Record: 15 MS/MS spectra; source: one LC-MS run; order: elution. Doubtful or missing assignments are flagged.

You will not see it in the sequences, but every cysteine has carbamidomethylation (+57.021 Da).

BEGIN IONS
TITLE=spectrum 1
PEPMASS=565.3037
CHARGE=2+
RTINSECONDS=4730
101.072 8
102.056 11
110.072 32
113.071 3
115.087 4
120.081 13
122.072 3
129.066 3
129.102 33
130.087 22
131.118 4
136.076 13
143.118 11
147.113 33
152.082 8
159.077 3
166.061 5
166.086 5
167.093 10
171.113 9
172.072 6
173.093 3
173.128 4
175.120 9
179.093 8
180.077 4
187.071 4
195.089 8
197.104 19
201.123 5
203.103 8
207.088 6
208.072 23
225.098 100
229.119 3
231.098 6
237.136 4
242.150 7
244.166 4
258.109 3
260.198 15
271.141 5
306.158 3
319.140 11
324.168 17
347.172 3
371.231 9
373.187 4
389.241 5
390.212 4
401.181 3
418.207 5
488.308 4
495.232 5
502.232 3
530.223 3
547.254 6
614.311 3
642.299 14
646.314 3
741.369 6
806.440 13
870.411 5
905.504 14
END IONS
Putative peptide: SHVGNFVEIK (almost certain, 99%)
Bonds covered: 7 of 9
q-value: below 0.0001
Taxon: Bordetella bronchiseptica
Marked peaks: 147.11 is y_1 | 260.20 is y_2 | 389.24 is y_3 | 488.31 is y_4 | 806.44 is y_7 | 905.50 is y_8 | 225.10 is b_2 | 324.17 is b_3 | 495.23 is b_5 | 642.30 is b_6 | 741.37 is b_7 | 870.41 is b_8 | 129.10 is y_1-H2O | 130.09 is y_1-NH3 | 371.23 is y_3-H2O | 207.09 is b_2-H2O | 306.16 is b_3-H2O | 197.10 is a_2 | 172.07 is int. GN | 201.12 is int. VE-CO | 229.12 is int. VE | 237.14 is int. HV | 271.14 is int. VGN | 319.14 is int. GNF | 418.21 is int. VGNF | 102.06 is imm(E) | 110.07 is imm(H) | 120.08 is imm(F)

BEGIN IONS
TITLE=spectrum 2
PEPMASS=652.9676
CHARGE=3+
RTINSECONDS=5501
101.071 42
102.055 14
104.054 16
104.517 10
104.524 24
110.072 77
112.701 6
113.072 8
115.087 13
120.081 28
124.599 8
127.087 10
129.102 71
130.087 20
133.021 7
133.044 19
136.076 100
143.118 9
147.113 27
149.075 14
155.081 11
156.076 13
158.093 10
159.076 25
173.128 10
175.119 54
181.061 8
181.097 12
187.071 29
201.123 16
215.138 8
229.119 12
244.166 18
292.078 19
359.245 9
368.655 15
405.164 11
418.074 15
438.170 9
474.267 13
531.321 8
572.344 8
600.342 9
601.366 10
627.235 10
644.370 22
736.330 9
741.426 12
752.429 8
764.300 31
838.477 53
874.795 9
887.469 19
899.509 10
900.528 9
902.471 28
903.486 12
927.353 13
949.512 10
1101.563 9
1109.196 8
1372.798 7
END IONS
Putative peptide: DGTHTDHYQPGM[Oxidation]ELLAR (highly likely, 90%)
Bonds covered: 7 of 16
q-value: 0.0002
Taxon: Bordetella bronchiseptica
Marked peaks: 175.12 is y_1 | 359.25 is y_3 | 601.37 is y_5 | 902.47 is y_8 | 627.24 is b_6 | 764.30 is b_7 | 927.35 is b_8 | 158.09 is y_1-NH3 | 741.43 is y_7-CH4SO | 838.48 is y_8-CH4SO | 101.07 is imm(Q) | 102.06 is imm(E) | 104.05 is imm(M) | 110.07 is imm(H) | 136.08 is imm(Y)

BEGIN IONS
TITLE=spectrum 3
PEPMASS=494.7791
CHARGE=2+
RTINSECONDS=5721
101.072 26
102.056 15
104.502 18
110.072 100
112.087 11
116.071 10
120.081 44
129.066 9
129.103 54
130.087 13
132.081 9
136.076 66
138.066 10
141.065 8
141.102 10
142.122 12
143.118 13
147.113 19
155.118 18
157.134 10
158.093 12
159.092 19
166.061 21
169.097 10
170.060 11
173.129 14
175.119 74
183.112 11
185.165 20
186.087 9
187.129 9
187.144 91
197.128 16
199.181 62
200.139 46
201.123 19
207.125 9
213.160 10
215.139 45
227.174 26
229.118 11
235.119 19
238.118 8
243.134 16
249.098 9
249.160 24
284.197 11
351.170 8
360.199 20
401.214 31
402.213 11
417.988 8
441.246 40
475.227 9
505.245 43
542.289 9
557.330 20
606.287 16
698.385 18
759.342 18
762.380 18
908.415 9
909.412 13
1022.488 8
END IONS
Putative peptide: ILGVTPGM[Oxidation]GK (almost certain, 99%)
Bonds covered: 6 of 9
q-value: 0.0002
Taxon: Bordetella bronchiseptica
Marked peaks: 147.11 is y_1 | 351.17 is y_3 | 505.25 is y_5 | 606.29 is y_6 | 762.38 is y_8 | 227.17 is b_2 | 284.20 is b_3 | 129.10 is y_1-H2O | 130.09 is y_1-NH3 | 441.25 is y_5-CH4SO | 542.29 is y_6-CH4SO | 698.39 is y_8-CH4SO | 199.18 is a_2

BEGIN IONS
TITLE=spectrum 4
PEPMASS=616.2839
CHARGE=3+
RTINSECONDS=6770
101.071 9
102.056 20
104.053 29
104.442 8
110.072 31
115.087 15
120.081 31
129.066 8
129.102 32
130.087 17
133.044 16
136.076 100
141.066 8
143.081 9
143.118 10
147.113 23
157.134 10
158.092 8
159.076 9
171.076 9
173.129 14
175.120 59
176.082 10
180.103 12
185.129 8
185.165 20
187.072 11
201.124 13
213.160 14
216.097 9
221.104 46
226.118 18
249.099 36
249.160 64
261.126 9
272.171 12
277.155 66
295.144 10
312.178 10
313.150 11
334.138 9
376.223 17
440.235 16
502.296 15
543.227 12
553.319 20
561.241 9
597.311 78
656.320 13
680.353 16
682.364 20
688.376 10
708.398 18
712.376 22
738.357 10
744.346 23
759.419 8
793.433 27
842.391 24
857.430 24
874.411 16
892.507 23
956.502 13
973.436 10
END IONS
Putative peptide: [Gln->pyro-Glu]-QHPQSIAEMCELQHR (almost certain, 99%)
Bonds covered: 9 of 14
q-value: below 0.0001
Taxon: Bordetella bronchiseptica
Marked peaks: 175.12 is y_1 | 312.18 is y_2 | 440.24 is y_3 | 553.32 is y_4 | 682.36 is y_5 | 842.39 is y_6 | 973.44 is y_7 | 249.10 is b_2 | 561.24 is b_5 | 874.41 is b_8 | 158.09 is y_1-NH3 | 543.23 is b_5-H2O | 656.32 is b_6-H2O | 221.10 is a_2 | 313.15 is int. PQS | 101.07 is imm(Q) | 102.06 is imm(E) | 104.05 is imm(M) | 110.07 is imm(H) | 133.04 is imm(C(cam))
Apparently also in the isolation window: YLVLM[Oxidation]PNNPR (2+), giving 272.17 is y_2 | 277.16 is b_2 | 376.22 is b_3 | 597.31 is y_5 | 744.35 is y_6 | 857.43 is y_7 | 956.50 is y_8

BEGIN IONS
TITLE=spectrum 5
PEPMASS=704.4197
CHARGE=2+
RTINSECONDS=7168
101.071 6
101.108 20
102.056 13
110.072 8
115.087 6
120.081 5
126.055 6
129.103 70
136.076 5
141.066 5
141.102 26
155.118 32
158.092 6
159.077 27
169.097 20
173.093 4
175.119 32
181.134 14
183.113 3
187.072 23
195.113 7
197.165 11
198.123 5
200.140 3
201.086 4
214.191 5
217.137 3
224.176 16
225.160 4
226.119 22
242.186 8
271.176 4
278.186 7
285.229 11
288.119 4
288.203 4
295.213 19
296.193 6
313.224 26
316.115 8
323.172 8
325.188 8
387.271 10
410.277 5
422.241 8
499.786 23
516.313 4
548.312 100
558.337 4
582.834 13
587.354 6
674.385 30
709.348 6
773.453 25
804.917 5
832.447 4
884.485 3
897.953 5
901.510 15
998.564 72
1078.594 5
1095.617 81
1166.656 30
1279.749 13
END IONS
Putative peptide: KLAPPQVSAEVLR (almost certain, 99%)
Bonds covered: 12 of 12
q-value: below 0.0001
Taxon: Bordetella bronchiseptica
Marked peaks: 175.12 is y_1 | 288.20 is y_2 | 387.27 is y_3 | 516.31 is y_4 | 587.35 is y_5 | 674.39 is y_6 | 773.45 is y_7 | 901.51 is y_8 | 998.56 is y_9 | 499.79 is y_9++ | 1095.62 is y_10 | 548.31 is y_10++ | 1166.66 is y_11 | 1279.75 is y_12 | 242.19 is b_2 | 313.22 is b_3 | 410.28 is b_4 | 158.09 is y_1-NH3 | 271.18 is y_2-NH3 | 884.49 is y_8-NH3 | 1078.59 is y_10-NH3 | 224.18 is b_2-H2O | 225.16 is b_2-NH3 | 295.21 is b_3-H2O | 296.19 is b_3-NH3 | 101.11 is a_1 | 214.19 is a_2 | 285.23 is a_3 | 141.07 is int. SA-H2O | 141.10 is int. AP-CO | 159.08 is int. SA | 169.10 is int. AP | 173.09 is int. AE-CO | 195.11 is int. PP | 198.12 is int. PQ-CO | 201.09 is int. AE | 226.12 is int. PQ | 288.12 is int. SAE | 323.17 is int. PPQ | 325.19 is int. PQV | 422.24 is int. PPQV | 101.07 is imm(Q) | 102.06 is imm(E)

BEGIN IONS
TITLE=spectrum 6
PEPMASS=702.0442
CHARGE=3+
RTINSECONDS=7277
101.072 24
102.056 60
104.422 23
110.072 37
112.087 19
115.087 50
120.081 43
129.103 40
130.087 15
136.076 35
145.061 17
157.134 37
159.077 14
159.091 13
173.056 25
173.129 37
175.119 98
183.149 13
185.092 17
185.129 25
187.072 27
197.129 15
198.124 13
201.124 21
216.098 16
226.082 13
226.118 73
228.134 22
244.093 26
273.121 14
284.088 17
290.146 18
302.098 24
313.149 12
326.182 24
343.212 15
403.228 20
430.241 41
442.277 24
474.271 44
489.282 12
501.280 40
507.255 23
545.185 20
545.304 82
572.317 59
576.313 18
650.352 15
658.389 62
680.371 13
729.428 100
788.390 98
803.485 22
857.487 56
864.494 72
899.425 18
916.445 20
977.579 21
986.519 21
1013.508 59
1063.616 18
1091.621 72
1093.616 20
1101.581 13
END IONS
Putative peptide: ALTRPPVELNPQSEAASPAR (almost certain, 99%)
Bonds covered: 12 of 19
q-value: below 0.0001
Taxon: Bordetella bronchiseptica
Marked peaks: 175.12 is y_1 | 343.21 is y_3 | 430.24 is y_4 | 501.28 is y_5 | 572.32 is y_6 | 788.39 is y_8 | 916.45 is y_9 | 1013.51 is y_10 | 507.26 is y_10++ | 185.13 is b_2 | 442.28 is b_4 | 864.49 is b_8 | 977.58 is b_9 | 1091.62 is b_10 | 326.18 is y_3-NH3 | 899.43 is y_9-NH3 | 650.35 is b_12-NH3++ | 157.13 is a_2 | 313.15 is int. PQS | 101.07 is imm(Q) | 102.06 is imm(E) | 112.09 is imm(R-NH3)
Apparently also in the isolation window: DGENEQALAAIDR (2+), giving 173.06 is b_2 | 290.15 is y_2 | 302.10 is b_3 | 403.23 is y_3 | 474.27 is y_4 | 545.19 is b_5 | 545.30 is y_5 | 658.39 is y_6 | 729.43 is y_7 | 857.49 is y_8

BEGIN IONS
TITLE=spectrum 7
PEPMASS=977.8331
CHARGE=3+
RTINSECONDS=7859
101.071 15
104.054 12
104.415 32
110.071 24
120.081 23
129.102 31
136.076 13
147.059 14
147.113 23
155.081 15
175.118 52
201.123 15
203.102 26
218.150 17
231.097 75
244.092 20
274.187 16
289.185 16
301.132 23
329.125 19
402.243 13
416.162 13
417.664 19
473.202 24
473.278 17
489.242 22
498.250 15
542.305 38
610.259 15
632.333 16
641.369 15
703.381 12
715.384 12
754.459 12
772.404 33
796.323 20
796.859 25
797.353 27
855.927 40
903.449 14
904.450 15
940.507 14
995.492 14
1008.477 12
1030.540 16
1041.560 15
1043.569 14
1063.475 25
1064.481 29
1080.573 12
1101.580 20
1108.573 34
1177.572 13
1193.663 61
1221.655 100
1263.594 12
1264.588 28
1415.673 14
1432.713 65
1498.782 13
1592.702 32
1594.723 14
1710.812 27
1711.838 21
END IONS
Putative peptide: RLHEETGATLIPPYDHADVIAGQGTAAK (highly likely, 90%)
Bonds covered: 10 of 27
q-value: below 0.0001
Taxon: Bordetella bronchiseptica
Marked peaks: 147.11 is y_1 | 218.15 is y_2 | 289.19 is y_3 | 632.33 is y_7 | 703.38 is y_8 | 1030.54 is y_11 | 1101.58 is y_12 | 1710.81 is y_17 | 855.93 is y_17++ | 995.49 is b_9 | 498.25 is b_9++ | 1108.57 is b_10 | 1221.66 is b_11 | 129.10 is y_1-H2O | 201.12 is y_2-NH3 | 903.45 is y_18-H2O++ | 489.24 is b_9-H2O++ | 1080.57 is a_10 | 1193.66 is a_11 | 473.20 is int. PPYD | 610.26 is int. PPYDH | 101.07 is imm(Q) | 110.07 is imm(H) | 136.08 is imm(Y)

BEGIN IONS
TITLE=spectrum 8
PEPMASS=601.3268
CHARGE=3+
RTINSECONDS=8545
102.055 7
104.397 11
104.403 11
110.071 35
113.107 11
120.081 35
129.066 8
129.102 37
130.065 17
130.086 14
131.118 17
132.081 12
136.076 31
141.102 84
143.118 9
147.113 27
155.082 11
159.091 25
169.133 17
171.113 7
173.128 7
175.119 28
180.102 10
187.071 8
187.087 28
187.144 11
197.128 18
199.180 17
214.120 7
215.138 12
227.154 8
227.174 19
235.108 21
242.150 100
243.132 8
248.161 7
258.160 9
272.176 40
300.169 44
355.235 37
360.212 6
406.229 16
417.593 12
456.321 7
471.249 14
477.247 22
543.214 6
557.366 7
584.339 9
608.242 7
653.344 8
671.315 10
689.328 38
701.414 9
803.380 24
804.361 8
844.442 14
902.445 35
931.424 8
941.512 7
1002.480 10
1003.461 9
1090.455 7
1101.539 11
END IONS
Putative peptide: LM[Oxidation]ALHAYDAVVPVSATK (highly likely, 90%)
Bonds covered: 7 of 16
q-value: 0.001
Taxon: Bordetella bronchiseptica
Marked peaks: 147.11 is y_1 | 248.16 is y_2 | 406.23 is y_4 | 701.41 is y_7 | 653.34 is b_6 | 931.42 is b_8 | 1002.48 is b_9 | 1101.54 is b_10 | 129.10 is y_1-H2O | 130.09 is y_1-NH3 | 584.34 is y_6-H2O | 197.13 is b_2-CH4SO | 110.07 is imm(H) | 136.08 is imm(Y)

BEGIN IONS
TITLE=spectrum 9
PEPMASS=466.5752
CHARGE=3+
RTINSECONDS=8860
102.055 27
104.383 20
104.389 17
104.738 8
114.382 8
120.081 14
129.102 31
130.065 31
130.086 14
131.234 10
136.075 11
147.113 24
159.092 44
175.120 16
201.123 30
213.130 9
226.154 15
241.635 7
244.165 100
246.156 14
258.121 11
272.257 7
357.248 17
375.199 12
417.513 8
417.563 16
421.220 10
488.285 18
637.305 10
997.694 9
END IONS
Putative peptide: KFYDTEAWLPK (highly likely, 90%)
Bonds covered: 3 of 10
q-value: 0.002
Taxon: Bordetella bronchiseptica
Marked peaks: 147.11 is y_1 | 244.17 is y_2 | 357.25 is y_3 | 129.10 is y_1-H2O | 130.09 is y_1-NH3 | 226.15 is y_2-H2O | 421.22 is b_3-H2O | 637.31 is b_5-H2O | 258.12 is int. AW | 102.06 is imm(E) | 120.08 is imm(F) | 136.08 is imm(Y) | 159.09 is imm(W)

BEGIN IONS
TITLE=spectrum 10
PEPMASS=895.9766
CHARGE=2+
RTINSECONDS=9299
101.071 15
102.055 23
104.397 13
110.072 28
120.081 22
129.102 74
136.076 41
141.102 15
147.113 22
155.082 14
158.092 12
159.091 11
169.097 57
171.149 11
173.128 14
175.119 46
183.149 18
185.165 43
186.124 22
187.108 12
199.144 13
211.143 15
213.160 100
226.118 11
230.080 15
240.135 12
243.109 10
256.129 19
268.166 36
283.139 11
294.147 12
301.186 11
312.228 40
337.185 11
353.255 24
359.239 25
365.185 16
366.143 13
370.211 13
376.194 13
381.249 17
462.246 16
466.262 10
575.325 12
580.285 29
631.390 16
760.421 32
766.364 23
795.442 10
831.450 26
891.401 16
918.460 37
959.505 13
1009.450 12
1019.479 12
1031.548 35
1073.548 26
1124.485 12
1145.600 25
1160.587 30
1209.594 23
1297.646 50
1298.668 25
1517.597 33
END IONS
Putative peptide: VLVVGNPANTNAYIAM[Oxidation]K (highly likely, 90%)
Bonds covered: 6 of 16
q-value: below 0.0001
Taxon: Bordetella bronchiseptica
Marked peaks: 147.11 is y_1 | 294.15 is y_2 | 365.19 is y_3 | 1209.59 is y_11 | 213.16 is b_2 | 312.23 is b_3 | 129.10 is y_1-H2O | 301.19 is y_3-CH4SO | 1145.60 is y_11-CH4SO | 185.17 is a_2 | 283.14 is int. NPA | 370.21 is int. VVGN | 136.08 is imm(Y)

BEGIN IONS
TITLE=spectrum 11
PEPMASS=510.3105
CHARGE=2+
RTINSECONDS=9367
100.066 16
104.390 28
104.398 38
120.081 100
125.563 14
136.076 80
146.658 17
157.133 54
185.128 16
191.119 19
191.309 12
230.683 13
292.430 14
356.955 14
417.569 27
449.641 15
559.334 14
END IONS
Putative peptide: ALYLAVIEK (about even, 60%)
Marked peaks: 185.13 is b_2 | 157.13 is a_2 | 136.08 is imm(Y)

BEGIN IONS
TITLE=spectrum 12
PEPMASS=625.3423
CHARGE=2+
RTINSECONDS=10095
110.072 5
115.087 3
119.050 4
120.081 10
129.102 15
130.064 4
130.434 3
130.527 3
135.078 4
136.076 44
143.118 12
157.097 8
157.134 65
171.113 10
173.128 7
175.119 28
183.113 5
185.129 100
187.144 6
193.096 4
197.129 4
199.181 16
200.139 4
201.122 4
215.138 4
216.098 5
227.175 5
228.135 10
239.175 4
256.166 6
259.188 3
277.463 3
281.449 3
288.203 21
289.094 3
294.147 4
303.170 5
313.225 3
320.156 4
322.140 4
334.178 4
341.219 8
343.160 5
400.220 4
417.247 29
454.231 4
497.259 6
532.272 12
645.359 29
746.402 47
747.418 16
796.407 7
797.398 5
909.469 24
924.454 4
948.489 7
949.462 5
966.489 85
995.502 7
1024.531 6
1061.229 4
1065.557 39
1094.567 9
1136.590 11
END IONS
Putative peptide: LAVGYTLDELR (almost certain, 99%)
Bonds covered: 10 of 10
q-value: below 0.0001
Taxon: Bordetella bronchiseptica
Marked peaks: 175.12 is y_1 | 288.20 is y_2 | 417.25 is y_3 | 532.27 is y_4 | 645.36 is y_5 | 746.40 is y_6 | 909.47 is y_7 | 966.49 is y_8 | 1065.56 is y_9 | 1136.59 is y_10 | 185.13 is b_2 | 341.22 is b_4 | 400.22 is y_3-NH3 | 949.46 is y_8-NH3 | 157.13 is a_2 | 313.23 is a_4 | 129.10 is int. VG-CO | 143.12 is int. AV-CO | 157.10 is int. VG | 171.11 is int. AV | 187.14 is int. TL-CO | 197.13 is int. TL-H2O | 215.14 is int. TL | 228.14 is int. AVG | 322.14 is int. GYT | 136.08 is imm(Y)

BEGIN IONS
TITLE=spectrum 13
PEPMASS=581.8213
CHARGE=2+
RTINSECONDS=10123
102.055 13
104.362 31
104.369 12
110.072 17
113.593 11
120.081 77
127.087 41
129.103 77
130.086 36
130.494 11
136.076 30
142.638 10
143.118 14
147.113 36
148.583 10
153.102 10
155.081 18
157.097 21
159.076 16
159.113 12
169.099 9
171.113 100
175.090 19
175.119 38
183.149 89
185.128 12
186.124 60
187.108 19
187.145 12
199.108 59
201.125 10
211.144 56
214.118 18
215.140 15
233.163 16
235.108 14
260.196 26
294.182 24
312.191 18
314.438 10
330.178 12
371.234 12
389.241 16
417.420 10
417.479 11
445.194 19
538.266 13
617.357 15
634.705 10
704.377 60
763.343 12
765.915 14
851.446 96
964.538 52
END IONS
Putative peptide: TPLFSVEELK (almost certain, 99%)
Bonds covered: 7 of 9
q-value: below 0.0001
Taxon: Bordetella bronchiseptica
Marked peaks: 147.11 is y_1 | 260.20 is y_2 | 389.24 is y_3 | 617.36 is y_5 | 704.38 is y_6 | 851.45 is y_7 | 964.54 is y_8 | 199.11 is b_2 | 312.19 is b_3 | 129.10 is y_1-H2O | 130.09 is y_1-NH3 | 371.23 is y_3-H2O | 294.18 is b_3-H2O | 171.11 is a_2 | 159.11 is int. SV-CO | 169.10 is int. SV-H2O | 183.15 is int. PL-CO | 187.11 is int. SV | 211.14 is int. PL | 235.11 is int. FS | 445.19 is int. SVEE | 102.06 is imm(E) | 120.08 is imm(F)

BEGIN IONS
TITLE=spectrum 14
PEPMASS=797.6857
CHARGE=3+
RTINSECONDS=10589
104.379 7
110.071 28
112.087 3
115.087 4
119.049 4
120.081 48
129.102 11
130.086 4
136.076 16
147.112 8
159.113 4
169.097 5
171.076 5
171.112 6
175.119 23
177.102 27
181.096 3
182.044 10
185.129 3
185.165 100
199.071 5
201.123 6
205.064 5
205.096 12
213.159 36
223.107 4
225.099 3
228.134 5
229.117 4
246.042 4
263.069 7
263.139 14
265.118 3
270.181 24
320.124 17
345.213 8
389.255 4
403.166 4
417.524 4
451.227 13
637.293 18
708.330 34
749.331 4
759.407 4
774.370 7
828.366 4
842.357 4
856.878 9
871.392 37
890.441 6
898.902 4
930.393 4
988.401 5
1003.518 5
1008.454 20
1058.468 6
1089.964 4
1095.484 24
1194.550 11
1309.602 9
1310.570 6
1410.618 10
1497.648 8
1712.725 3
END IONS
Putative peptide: VIGFDM[Oxidation]GGTSTDVSHYAGEFER (highly likely, 90%)
Bonds covered: 15 of 21
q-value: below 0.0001
Taxon: Bordetella bronchiseptica
Marked peaks: 175.12 is y_1 | 451.23 is y_3 | 637.29 is y_5 | 708.33 is y_6 | 871.39 is y_7 | 1008.45 is y_8 | 1095.48 is y_9 | 1194.55 is y_10 | 1410.62 is y_12 | 1497.65 is y_13 | 749.33 is y_13++ | 828.37 is y_15++ | 856.88 is y_16++ | 930.39 is y_17++ | 213.16 is b_2 | 270.18 is b_3 | 185.17 is a_2 | 171.11 is int. IG | 177.10 is int. GF-CO | 205.06 is int. M[Oxidation]G | 205.10 is int. GF | 225.10 is int. SH | 263.07 is int. DM[Oxidation] | 320.12 is int. GFD | 110.07 is imm(H) | 112.09 is imm(R-NH3) | 120.08 is imm(F) | 136.08 is imm(Y)

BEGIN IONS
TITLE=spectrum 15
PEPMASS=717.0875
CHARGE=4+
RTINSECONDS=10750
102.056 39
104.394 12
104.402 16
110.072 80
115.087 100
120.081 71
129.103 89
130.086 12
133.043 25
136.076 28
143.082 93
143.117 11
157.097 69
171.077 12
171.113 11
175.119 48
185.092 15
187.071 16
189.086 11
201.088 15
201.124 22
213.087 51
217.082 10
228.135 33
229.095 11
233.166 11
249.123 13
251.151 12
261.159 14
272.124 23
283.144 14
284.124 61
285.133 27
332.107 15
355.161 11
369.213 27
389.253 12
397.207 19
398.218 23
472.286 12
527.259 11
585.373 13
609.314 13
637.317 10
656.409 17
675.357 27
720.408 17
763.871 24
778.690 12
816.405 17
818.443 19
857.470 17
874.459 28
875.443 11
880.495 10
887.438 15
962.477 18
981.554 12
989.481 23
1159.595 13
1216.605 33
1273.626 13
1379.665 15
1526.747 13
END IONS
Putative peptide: AAEFIHFACTSEDINNTSHALM[Oxidation]LTR (highly likely, 90%)
Bonds covered: 11 of 24
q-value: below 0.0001
Taxon: Bordetella bronchiseptica
Marked peaks: 175.12 is y_1 | 389.25 is y_3 | 720.41 is y_6 | 857.47 is y_7 | 1159.60 is y_10 | 1273.63 is y_11 | 637.32 is y_11++ | 778.69 is y_20+++ | 143.08 is b_2 | 272.12 is b_3 | 816.41 is b_7 | 887.44 is b_8 | 472.29 is y_4-CH4SO | 585.37 is y_5-CH4SO | 656.41 is y_6-CH4SO | 880.50 is y_8-CH4SO | 981.55 is y_9-CH4SO | 115.09 is a_2 | 332.11 is int. SED | 398.22 is int. FIH | 527.26 is int. EFIH | 102.06 is imm(E) | 110.07 is imm(H) | 120.08 is imm(F) | 133.04 is imm(C(cam))
Apparently also in the isolation window: GVAPDAIFYGGLDAQSGPMKR (3+), giving 157.10 is b_2 | 228.14 is b_3 | 675.36 is y_6 | 874.46 is y_8 | 989.48 is y_9 | 1216.61 is y_12 | 1526.75 is y_14

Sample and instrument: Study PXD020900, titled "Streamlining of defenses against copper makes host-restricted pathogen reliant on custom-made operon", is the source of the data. Material from Bordetella bronchiseptica was analysed. Sample conditions: material: cells; medium: Stainer-Scholte medium. Digest: trypsin. The measurements were made on Q Exactive.